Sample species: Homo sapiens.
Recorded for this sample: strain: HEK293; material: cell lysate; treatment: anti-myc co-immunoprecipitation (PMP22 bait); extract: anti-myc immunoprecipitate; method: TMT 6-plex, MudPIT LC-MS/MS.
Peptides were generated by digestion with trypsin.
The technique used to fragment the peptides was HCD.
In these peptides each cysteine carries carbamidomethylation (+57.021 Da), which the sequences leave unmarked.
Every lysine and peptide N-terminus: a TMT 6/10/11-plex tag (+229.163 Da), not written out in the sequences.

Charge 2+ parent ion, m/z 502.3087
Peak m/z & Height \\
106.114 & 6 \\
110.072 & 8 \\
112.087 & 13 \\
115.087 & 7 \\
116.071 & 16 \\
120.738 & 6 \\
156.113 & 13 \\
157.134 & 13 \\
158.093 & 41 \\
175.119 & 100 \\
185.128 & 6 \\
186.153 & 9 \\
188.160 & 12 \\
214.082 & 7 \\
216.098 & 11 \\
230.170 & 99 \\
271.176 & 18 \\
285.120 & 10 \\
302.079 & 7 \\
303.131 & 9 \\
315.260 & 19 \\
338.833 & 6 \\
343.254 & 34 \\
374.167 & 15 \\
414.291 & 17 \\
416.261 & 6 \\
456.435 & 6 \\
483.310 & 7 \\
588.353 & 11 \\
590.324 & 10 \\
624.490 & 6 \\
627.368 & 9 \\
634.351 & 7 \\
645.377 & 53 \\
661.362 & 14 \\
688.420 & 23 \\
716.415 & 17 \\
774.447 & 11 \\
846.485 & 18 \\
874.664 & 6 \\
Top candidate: LASSGALR
Estimated probability: 99%
Mods: only the fixed ones
Molecular formula: C40[13C]4H79N12[15N]O13
Precursor error: +0.4 ppm
Explained intensity: 75%
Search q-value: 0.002
Protein: Ferroptosis suppressor protein 1 (AIFM2, Q9BRQ8)
Protein positions: 260-267
Taxon: Homo sapiens
Observed mass: 1002.603 Da
Order not fixed by the main ion series: none
Annotated peaks: [(112.087, "immonium R-NH3"), (157.134, "AL-CO internal"), (158.093, "y(1)-NH3"), (175.119, "y(1)"), (185.128, "AL internal"), (216.098, "SGA internal"), (230.170, "intact tag"), (271.176, "y(2)-NH3"), (303.131, "ASSG internal"), (315.260, "a(1)"), (343.254, "b(1)"), (414.291, "b(2)"), (416.261, "y(4)"), (483.310, "b(3)-H2O"), (588.353, "b(4)"), (590.324, "y(6)"), (627.368, "b(5)-H2O"), (645.377, "b(5)"), (661.362, "y(7)"), (688.420, "a(6)"), (716.415, "b(6)")]